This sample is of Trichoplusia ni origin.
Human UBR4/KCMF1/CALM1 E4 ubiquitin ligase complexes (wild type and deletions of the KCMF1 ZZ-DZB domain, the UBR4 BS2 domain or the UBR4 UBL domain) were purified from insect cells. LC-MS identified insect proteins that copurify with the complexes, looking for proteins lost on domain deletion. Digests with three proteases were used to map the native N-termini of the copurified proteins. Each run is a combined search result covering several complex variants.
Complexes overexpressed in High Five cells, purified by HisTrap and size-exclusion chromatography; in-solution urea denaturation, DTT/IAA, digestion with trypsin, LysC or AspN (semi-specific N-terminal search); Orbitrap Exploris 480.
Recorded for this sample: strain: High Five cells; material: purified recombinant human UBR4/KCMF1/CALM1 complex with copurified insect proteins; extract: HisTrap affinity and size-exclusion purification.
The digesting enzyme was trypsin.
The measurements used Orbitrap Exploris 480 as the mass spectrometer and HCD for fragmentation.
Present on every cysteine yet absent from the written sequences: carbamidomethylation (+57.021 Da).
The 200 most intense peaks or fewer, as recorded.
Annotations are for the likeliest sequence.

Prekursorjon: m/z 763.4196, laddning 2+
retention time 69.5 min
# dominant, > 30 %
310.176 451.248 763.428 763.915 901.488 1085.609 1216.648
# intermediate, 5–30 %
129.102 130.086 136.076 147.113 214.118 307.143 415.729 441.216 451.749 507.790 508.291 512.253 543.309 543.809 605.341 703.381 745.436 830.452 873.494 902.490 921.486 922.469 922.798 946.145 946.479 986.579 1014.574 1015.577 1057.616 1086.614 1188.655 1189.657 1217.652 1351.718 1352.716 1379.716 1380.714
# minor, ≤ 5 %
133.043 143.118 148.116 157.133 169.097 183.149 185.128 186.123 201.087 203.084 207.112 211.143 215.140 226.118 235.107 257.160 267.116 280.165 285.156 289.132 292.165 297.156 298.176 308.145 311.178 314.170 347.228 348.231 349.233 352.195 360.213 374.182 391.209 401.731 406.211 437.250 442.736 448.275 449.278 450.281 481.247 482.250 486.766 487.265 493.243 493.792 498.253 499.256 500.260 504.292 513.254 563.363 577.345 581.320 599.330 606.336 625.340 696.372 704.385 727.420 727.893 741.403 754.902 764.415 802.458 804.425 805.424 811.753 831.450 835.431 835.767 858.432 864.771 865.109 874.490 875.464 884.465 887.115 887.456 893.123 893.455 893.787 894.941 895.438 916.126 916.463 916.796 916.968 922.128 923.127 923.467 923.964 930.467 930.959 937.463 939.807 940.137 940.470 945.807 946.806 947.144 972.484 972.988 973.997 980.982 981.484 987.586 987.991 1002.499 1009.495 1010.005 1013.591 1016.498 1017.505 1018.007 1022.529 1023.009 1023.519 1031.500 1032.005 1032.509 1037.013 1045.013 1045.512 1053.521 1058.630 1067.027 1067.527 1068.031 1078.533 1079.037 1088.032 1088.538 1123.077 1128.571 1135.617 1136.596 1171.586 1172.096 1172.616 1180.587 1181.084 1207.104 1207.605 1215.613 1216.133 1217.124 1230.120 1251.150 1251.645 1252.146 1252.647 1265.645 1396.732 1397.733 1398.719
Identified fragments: [(147.113, "y1 +K"), (310.176, "y2 +Y"), (441.216, "y3 +M"), (512.253, "y4 +A"), (625.340, "y5 +I"), (696.372, "y6 +A"), (921.486, "y8 +PQ"), (1022.529, "y9 +T"), (1135.617, "y10 +L"), (727.893, "y12++ +YR"), (235.107, "b2 +AY"), (391.209, "b3 +R"), (504.292, "b4 +L"), (605.341, "b5 +T"), (830.452, "b7 +PQ"), (415.729, "b7++"), (901.488, "b8 +A"), (451.248, "b8++"), (1014.574, "b9 +I"), (507.790, "b9++"), (1085.609, "b10 +A"), (543.309, "b10++"), (1216.648, "b11 +M"), (1379.716, "b12 +Y"), (129.102, "y1-H2O"), (130.086, "y1-NH3"), (292.165, "y2-H2O"), (374.182, "b3-NH3"), (884.465, "b8-NH3"), (442.736, "b8-NH3++"), (207.112, "a2"), (577.345, "a5"), (802.458, "a7"), (873.494, "a8"), (986.579, "a9"), (1057.616, "a10"), (1188.655, "a11"), (1351.718, "a12"), (754.902, "parent-NH3++"), (157.133, "AI-CO internal"), (185.128, "AI internal"), (203.084, "AM internal"), (215.140, "LT internal"), (226.118, "PQ internal"), (297.156, "PQA internal"), (136.076, "immonium Y"), (148.116, "y1 13C"), (311.178, "y2 13C"), (451.749, "b8++ 13C"), (508.291, "b9++ 13C"), (513.254, "y4 13C"), (543.809, "b10++ 13C"), (831.450, "b7 13C"), (874.490, "a8 13C"), (902.490, "b8 13C"), (987.586, "a9 13C"), (1015.577, "b9 13C"), (1086.614, "b10 13C"), (1189.657, "a11 13C"), (1217.652, "b11 13C"), (1352.716, "a12 13C"), (1380.714, "b12 13C")]
What it could be:
1) AYRLTPQAIAMYK (prob. 90%)
Theoretical neutral mass: 1524.8123 Da
Precursor mass error: +8.1 ppm
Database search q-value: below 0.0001
Protein: Eukaryotic translation initiation factor 3 subunit H (LOC113501042, A0A7E5WAY5)
Taxon: Trichoplusia ni